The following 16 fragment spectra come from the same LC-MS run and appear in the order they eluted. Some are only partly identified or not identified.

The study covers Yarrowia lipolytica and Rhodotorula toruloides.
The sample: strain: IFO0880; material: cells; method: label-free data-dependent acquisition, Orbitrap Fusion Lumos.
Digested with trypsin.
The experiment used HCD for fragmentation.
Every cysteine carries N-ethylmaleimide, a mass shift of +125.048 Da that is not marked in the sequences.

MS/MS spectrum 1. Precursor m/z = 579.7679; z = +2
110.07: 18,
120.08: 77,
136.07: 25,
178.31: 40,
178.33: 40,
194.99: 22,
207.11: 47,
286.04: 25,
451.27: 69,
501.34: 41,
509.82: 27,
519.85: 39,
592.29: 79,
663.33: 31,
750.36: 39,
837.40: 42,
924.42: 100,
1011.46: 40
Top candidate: FSSSSAPSSSSK
Estimated probability: 0.90
Molecular formula: C47H75N13O21 | Calculated monoisotopic mass: 1157.5200 Da
Peak labels: {"120.08": "F immonium", "207.11": "a2", "592.29": "y6", "663.33": "y7", "750.36": "y8", "924.42": "y10", "1011.46": "y11"}

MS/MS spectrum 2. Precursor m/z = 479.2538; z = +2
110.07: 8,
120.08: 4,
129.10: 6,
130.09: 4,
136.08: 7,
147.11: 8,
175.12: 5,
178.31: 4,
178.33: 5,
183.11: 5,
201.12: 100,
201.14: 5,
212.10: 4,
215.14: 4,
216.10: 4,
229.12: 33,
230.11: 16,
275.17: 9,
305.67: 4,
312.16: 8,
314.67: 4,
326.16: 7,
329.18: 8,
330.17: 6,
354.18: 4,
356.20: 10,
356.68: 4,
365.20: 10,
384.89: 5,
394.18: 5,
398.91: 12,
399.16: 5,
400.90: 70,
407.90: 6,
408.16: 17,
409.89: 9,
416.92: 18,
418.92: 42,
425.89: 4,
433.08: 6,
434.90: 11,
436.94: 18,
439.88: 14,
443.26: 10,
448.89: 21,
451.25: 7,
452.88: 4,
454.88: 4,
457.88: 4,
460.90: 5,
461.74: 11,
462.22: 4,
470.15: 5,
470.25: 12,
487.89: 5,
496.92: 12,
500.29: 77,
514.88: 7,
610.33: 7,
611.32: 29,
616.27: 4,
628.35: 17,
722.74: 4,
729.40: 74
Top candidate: DLTQGPAGAK
Estimated probability: 0.85
Alternatives: another sequence or form (0.15)
Molecular formula: C40H68N12O15 | Calculated monoisotopic mass: 956.4927 Da | Organism: Rhodotorula toruloides
Peak labels: {"129.10": "y1-H2O", "130.09": "y1-NH3", "147.11": "y1", "201.12": "a2", "212.10": "internal TQ-H2O", "215.14": "internal LT", "229.12": "b2", "230.11": "internal TQ", "275.17": "y3", "312.16": "b3-H2O", "314.67": "y7++", "329.18": "y4-NH3", "330.17": "b3", "354.18": "internal QGPA", "356.20": "y8-H2O++", "356.68": "y8-NH3++", "365.20": "y8++", "443.26": "y5", "470.25": "prec-H2O++", "500.29": "y6", "611.32": "y7-NH3", "628.35": "y7", "729.40": "y8"}

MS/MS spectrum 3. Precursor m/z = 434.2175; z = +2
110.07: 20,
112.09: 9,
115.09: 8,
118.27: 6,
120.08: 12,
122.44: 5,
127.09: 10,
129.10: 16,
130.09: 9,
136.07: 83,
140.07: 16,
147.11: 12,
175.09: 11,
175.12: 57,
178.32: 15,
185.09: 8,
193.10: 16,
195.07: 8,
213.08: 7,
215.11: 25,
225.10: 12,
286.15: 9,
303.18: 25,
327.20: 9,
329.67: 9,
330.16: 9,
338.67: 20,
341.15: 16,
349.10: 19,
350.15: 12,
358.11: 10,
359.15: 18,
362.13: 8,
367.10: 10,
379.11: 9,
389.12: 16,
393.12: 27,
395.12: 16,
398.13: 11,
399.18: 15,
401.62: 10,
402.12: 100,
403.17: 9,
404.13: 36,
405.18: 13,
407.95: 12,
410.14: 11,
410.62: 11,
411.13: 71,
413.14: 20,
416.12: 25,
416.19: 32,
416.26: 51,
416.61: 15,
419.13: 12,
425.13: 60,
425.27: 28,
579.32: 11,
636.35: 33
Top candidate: unknown

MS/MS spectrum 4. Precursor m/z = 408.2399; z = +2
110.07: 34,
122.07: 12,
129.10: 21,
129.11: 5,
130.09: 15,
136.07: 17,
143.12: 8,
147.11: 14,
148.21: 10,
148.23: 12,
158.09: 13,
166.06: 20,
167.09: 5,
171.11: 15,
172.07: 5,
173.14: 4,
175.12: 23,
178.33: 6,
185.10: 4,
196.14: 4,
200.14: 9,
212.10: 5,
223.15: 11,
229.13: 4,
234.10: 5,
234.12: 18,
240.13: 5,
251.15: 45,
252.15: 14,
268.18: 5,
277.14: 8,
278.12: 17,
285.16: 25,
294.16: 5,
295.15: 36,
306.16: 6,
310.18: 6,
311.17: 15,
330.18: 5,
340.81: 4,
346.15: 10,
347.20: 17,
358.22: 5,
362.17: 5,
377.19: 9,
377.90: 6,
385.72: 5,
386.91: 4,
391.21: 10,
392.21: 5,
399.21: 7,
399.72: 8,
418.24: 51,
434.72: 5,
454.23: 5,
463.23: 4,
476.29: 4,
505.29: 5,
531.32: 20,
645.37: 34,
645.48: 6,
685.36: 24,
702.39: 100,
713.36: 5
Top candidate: LGNLKDR
Estimated probability: 0.80
Alternatives: another sequence or form (0.20)
Peak labels: {"143.12": "a2", "158.09": "y1-NH3", "171.11": "b2", "175.12": "y1", "285.16": "b3", "418.24": "y3", "531.32": "y4", "645.37": "y5", "685.36": "y6-NH3", "702.39": "y6"}

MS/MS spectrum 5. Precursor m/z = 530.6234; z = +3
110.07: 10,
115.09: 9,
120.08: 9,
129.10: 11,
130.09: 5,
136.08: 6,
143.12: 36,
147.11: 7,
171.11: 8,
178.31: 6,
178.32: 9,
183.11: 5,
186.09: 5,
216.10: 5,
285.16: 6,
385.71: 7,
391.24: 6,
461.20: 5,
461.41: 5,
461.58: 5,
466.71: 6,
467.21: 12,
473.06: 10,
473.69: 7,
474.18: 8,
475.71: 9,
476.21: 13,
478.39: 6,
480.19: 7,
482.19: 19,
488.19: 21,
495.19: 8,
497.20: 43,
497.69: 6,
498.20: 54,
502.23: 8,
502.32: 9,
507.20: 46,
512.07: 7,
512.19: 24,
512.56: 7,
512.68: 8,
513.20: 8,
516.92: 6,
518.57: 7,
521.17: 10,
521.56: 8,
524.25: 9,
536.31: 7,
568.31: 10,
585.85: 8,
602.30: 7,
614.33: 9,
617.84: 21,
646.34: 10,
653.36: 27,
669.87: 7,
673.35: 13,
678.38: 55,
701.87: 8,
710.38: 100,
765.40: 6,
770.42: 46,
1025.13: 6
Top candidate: AVNAVSM[+15.9949]RPTRPFK
Estimated probability: 0.80
Alternatives: another sequence or form (0.20)
Peak labels: {"120.08": "F immonium", "129.10": "y1-H2O", "130.09": "y1-NH3", "143.12": "a2", "147.11": "y1", "171.11": "b2", "285.16": "b3", "536.31": "y9-CH4SO++", "568.31": "y9++", "585.85": "y10-CH4SO++", "617.84": "y10++", "653.36": "y11++", "678.38": "y12-CH4SO++", "701.87": "y12-NH3++", "710.38": "y12++"}

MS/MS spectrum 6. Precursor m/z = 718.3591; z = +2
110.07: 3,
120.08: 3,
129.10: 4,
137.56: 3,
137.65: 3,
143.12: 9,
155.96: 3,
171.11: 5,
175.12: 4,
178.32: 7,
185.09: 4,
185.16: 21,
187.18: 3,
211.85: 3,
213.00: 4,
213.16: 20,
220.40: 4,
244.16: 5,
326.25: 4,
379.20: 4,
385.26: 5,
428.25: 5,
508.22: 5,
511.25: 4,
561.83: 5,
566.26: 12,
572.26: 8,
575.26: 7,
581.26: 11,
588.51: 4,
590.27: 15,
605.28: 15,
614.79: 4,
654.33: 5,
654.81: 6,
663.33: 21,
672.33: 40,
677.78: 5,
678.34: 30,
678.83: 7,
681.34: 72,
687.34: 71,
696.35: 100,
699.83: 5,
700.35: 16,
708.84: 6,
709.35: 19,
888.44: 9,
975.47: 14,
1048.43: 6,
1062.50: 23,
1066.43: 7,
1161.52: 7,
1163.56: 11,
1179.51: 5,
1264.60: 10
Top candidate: unassigned
Seems to contain ions of: AVTTSSGEESTPLR, charge 2, m/z 717.86; its peaks: b2 171.11, y1 175.12, y3 385.26, y8 888.44, y9 975.47, y10 1062.50, y11 1163.56, y12 1264.60

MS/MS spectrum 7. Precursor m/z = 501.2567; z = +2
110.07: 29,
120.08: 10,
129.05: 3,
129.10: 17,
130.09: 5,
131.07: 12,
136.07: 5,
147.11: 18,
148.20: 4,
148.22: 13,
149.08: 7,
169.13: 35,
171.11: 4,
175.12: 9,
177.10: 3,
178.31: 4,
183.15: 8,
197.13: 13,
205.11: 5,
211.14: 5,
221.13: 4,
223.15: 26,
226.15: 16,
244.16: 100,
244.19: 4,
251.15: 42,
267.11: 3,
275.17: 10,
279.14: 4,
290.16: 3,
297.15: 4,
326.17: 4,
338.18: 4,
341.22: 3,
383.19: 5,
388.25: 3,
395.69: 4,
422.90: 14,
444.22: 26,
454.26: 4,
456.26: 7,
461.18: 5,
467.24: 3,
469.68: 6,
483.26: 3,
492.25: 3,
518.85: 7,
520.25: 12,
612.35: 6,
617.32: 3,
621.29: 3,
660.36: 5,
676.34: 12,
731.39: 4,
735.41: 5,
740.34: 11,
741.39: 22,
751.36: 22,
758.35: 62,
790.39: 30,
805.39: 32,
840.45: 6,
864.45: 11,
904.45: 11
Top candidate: not identified

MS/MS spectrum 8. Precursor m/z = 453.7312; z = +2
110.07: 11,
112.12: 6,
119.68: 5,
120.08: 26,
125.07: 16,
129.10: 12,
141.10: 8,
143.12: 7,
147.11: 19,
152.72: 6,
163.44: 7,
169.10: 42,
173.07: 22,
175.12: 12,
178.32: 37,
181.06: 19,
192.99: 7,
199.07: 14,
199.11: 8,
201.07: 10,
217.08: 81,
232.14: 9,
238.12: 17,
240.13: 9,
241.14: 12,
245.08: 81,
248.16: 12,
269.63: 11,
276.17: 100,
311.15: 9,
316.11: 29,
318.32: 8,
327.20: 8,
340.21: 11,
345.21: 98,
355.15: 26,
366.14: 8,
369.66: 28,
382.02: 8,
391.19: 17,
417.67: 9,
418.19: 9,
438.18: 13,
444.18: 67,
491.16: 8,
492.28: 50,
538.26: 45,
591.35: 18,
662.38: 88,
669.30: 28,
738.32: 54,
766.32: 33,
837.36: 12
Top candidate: DEAVFPTK
Estimated probability: 0.98
Molecular formula: C41H63N9O14 | Calculated monoisotopic mass: 905.4494 Da
Peak labels: {"120.08": "F immonium", "129.10": "y1-H2O", "147.11": "y1", "217.08": "a2", "245.08": "b2", "248.16": "y2", "316.11": "b3", "327.20": "y3-H2O", "345.21": "y3", "492.28": "y4", "591.35": "y5", "662.38": "y6"}

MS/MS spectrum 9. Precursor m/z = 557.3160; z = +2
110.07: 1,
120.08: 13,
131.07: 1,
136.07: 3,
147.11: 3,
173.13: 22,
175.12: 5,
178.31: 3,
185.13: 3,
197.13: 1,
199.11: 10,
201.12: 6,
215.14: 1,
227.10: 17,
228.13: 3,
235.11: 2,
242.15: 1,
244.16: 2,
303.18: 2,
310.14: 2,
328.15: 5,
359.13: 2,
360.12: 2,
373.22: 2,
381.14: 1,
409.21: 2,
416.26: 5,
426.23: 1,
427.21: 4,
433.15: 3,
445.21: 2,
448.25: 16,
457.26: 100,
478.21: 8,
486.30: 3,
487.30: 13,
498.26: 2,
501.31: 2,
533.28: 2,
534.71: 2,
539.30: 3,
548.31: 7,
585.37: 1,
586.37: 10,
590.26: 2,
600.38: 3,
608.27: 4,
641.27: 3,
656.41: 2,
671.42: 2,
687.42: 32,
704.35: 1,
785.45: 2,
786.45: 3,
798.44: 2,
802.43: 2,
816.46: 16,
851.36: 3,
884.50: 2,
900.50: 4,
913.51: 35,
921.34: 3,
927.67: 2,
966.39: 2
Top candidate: QTVEAVLPTR
Estimated probability: 0.90
Molecular formula: C48H84N14O16 | Calculated monoisotopic mass: 1112.6190 Da
Peak labels: {"175.12": "y1", "373.22": "y3", "486.30": "y4", "548.31": "prec-H2O++", "585.37": "y5", "656.41": "y6", "785.45": "y7", "884.50": "y8"}

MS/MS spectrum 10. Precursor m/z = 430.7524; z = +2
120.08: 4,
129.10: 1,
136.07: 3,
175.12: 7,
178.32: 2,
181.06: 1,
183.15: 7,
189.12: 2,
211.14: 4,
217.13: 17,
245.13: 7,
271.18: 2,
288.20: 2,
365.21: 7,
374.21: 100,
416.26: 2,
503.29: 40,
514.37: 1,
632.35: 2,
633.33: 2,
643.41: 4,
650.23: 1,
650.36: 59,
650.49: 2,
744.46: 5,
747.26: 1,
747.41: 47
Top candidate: IPFSQLR
Estimated probability: 0.98
Molecular formula: C40H65N11O10 | Calculated monoisotopic mass: 859.4916 Da
Peak labels: {"120.08": "F immonium", "175.12": "y1", "183.15": "a2", "211.14": "b2", "217.13": "internal PF-CO", "245.13": "internal PF", "271.18": "y2-NH3", "288.20": "y2", "365.21": "y6-H2O++", "374.21": "y6++", "416.26": "y3", "503.29": "y4", "632.35": "y5-H2O", "633.33": "y5-NH3", "650.36": "y5", "747.41": "y6"}

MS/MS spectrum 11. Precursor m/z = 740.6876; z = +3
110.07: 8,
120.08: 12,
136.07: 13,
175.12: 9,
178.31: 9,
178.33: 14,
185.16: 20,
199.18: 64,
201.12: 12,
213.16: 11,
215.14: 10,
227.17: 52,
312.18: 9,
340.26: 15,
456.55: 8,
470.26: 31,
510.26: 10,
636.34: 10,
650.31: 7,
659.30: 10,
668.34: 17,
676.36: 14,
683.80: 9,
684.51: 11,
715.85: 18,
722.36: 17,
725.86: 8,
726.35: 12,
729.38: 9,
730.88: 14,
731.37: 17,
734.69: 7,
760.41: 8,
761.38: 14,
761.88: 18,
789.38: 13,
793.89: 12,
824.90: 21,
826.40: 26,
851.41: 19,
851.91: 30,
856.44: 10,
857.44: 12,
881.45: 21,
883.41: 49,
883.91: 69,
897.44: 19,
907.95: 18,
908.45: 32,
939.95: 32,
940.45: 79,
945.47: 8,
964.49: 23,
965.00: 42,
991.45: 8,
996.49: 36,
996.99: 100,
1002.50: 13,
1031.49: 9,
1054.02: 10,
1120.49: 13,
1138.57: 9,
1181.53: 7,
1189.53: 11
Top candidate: GTGDQLAFLQGGDDAGLDEGRK
Estimated probability: 0.90
Molecular formula: C92H146N28O36 | Calculated monoisotopic mass: 2219.0455 Da | Organism: Rhodotorula toruloides
Peak labels: {"120.08": "F immonium", "650.31": "y13-H2O++", "659.30": "y13++", "715.85": "y14++", "734.69": "prec-H2O+++", "789.38": "y15++", "824.90": "y16++", "881.45": "y17++", "945.47": "y18++", "1031.49": "y20++", "1189.53": "y12"}

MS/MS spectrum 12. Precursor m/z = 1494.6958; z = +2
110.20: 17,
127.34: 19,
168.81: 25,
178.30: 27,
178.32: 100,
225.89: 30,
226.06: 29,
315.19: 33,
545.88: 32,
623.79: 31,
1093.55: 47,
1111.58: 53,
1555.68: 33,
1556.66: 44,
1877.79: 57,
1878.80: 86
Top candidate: LLQDAGVQQGTPPQPIGDYDDMNTASEK
Estimated probability: 0.60
Alternatives: another sequence or form (0.40)
Peak labels: {"1093.55": "b11-H2O", "1111.58": "b11", "1555.68": "y14", "1877.79": "y17", "1878.80": "y17 isotope"}

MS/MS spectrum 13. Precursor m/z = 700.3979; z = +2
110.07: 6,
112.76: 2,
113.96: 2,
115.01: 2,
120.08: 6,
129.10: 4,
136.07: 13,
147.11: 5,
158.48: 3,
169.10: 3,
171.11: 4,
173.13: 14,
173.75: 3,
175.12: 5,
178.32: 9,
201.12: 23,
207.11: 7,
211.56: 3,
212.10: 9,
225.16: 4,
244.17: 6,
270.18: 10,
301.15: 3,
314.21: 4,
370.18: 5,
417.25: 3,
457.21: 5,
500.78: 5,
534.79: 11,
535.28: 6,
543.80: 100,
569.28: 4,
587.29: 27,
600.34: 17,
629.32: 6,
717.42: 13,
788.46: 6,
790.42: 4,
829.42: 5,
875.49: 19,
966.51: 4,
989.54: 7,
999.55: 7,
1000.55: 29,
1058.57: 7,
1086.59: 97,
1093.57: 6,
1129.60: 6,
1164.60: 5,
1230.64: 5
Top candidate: SLIPNSASAAISIR
Estimated probability: 0.99
Molecular formula: C60H106N18O20 | Calculated monoisotopic mass: 1398.7831 Da
Peak labels: {"173.13": "a2", "175.12": "y1", "201.12": "b2", "212.10": "internal PN", "314.21": "b3", "457.21": "internal PNSAS", "534.79": "y11-H2O++", "535.28": "y11-NH3++", "543.80": "y11++", "600.34": "y12++", "717.42": "y7", "788.46": "y8", "875.49": "y9", "989.54": "y10", "1086.59": "y11"}

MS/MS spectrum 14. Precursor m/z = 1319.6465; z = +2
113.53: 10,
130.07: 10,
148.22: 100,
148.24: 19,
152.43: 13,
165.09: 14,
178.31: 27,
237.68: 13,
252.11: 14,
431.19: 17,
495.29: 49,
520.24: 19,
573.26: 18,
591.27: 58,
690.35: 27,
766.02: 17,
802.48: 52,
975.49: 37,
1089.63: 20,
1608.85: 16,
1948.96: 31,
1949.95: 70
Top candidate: EVYGAAVPQDSTSEDSSLPPLPPGPK
Estimated probability: 0.60
Alternatives: another sequence or form (0.40)
Peak labels: {"431.19": "b4-H2O", "495.29": "y5", "520.24": "b5", "573.26": "b6-H2O", "591.27": "b6", "690.35": "b7", "802.48": "y8", "1089.63": "y11", "1948.96": "y19"}

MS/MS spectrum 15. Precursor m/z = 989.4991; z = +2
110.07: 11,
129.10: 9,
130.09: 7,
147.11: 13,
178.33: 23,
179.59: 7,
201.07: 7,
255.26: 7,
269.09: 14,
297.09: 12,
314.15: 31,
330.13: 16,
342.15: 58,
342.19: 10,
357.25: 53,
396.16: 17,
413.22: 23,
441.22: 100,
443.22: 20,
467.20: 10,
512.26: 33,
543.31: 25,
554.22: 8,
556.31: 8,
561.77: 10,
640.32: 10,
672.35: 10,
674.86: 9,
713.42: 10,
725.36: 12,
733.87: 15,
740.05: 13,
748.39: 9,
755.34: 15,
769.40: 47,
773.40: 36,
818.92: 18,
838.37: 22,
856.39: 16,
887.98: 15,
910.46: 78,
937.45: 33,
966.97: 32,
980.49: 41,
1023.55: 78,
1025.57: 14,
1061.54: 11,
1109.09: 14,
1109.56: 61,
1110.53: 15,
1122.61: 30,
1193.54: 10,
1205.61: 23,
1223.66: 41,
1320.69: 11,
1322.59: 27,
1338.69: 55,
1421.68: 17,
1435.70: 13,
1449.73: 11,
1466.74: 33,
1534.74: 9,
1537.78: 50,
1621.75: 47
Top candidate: not identified

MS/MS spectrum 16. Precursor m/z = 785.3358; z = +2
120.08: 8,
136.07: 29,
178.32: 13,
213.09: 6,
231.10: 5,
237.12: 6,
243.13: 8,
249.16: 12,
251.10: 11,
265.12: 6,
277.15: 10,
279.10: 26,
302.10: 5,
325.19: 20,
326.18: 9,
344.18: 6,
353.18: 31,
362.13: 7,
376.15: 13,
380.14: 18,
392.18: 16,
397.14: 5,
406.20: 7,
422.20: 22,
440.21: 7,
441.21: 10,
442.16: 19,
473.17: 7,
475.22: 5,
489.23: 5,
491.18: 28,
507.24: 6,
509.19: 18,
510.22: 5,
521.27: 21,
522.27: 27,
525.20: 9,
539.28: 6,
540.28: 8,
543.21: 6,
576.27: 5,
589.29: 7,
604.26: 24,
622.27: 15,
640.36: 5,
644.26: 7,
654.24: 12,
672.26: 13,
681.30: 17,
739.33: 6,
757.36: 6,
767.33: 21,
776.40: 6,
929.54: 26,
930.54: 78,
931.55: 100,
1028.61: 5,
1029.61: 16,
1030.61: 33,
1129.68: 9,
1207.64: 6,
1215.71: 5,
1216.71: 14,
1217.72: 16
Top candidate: none found